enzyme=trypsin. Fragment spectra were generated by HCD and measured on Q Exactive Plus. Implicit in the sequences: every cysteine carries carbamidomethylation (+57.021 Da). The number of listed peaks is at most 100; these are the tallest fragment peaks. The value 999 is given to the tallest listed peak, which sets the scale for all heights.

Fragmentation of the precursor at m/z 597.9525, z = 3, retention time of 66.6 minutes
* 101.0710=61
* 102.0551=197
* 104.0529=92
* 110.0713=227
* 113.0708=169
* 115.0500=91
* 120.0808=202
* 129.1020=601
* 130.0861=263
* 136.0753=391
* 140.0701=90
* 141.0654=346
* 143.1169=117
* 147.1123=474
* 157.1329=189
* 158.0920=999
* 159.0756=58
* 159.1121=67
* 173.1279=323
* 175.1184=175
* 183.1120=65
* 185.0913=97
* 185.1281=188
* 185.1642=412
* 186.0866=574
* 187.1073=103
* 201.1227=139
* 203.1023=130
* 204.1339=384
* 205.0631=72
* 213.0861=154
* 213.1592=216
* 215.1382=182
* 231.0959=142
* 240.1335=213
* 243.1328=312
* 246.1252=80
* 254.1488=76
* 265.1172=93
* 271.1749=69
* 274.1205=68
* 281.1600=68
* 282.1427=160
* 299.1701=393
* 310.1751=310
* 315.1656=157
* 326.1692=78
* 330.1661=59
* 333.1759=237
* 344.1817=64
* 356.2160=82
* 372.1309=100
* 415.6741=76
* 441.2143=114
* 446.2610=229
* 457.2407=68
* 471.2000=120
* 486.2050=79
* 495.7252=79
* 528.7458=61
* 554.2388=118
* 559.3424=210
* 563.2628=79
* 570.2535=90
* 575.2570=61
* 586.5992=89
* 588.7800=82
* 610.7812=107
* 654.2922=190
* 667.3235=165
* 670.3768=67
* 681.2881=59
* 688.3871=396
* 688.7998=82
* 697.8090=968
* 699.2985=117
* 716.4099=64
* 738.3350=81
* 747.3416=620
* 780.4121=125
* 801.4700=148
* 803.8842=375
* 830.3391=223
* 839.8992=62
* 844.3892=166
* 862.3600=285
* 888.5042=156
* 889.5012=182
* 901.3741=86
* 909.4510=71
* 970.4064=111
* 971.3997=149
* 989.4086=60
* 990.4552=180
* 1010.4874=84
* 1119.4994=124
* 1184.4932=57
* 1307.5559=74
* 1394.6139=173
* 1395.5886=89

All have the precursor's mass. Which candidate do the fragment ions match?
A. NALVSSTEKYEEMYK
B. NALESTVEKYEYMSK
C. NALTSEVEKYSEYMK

Chosen: A (NALVSSTEKYEEMYK). b and y ions that find a matching peak: 16 for A, 7 for B and 9 for C.

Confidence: high
Interpreted peaks: 102.0551 [immonium E], 104.0529 [immonium M], 129.1020 [y1-H2O], 130.0861 [y1-NH3], 136.0753 [immonium Y], 147.1123 [y1], 157.1329 [internal AL-CO], 158.0920 [a2], 159.1121 [internal VS-CO], 185.1281 [internal AL], 185.1642 [internal LV-CO], 186.0866 [b2], 187.1073 [internal VS], 203.1023 [internal TE-CO], 213.0861 [internal TE-H2O], 213.1592 [internal LV], 231.0959 [internal TE], 271.1749 [a3], 281.1600 [b3-H2O], 282.1427 [b3-NH3], 299.1701 [b3], 310.1751 [y2], 441.2143 [y3], 570.2535 [y4], 610.7812 [y9^2+], 654.2922 [y10^2+], 681.2881 [y5-H2O], 688.7998 [y11-H2O^2+], 697.8090 [y11^2+], 699.2985 [y5], 738.3350 [y12-H2O^2+], 747.3416 [y12^2+], 803.8842 [y13^2+], 862.3600 [y6], 990.4552 [y7], 1119.4994 [y8], 1394.6139 [y11]
Likely also present: M[Oxidation]SHVSTGGGASLELLEGK/3 at m/z 596.96, with 204.1339 [y2], 333.1759 [y3], 372.1309 [b3], 446.2610 [y4], 471.2000 [b4], 559.3424 [y5], 688.3871 [y6], 801.4700 [y7], 830.3391 [b9], 888.5042 [y8], 901.3741 [b10]